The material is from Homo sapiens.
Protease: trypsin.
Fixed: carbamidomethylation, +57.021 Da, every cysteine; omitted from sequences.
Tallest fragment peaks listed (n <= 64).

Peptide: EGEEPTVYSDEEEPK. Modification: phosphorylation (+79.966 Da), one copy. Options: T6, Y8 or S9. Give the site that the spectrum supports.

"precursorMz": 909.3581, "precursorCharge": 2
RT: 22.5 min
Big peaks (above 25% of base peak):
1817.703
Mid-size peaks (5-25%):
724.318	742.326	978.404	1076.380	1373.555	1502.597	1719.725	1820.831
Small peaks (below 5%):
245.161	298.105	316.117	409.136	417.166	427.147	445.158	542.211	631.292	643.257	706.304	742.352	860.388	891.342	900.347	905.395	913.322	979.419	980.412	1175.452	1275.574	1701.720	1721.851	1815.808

With the modification at S9, the peptide reads EGEEPTVYS[Phospho]DEEEPK. Supporting ion data: b8+ at 905.395 and y7+ at 913.322. Fit: S9, not Y8. The ion evidence from b7+ at 742.326, b8+ at 905.395 and y8+ at 1076.380 matches a modified S9 and not a modification on T6.

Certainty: 99%
Peak identities:
298.105,b3-H2O+
316.117,b3+
427.147,b4-H2O+
445.158,b4+
542.211,b5+
631.292,y5+
643.257,b6+
724.318,b7-H2O+
742.326,b7+
900.347,p-H2O++
905.395,b8+
913.322,y7+
978.404,y8-H3PO4+
1076.380,y8+
1175.452,y9+
1275.574,y11-H3PO4+
1373.555,y11+
1502.597,y12+
1817.703,p+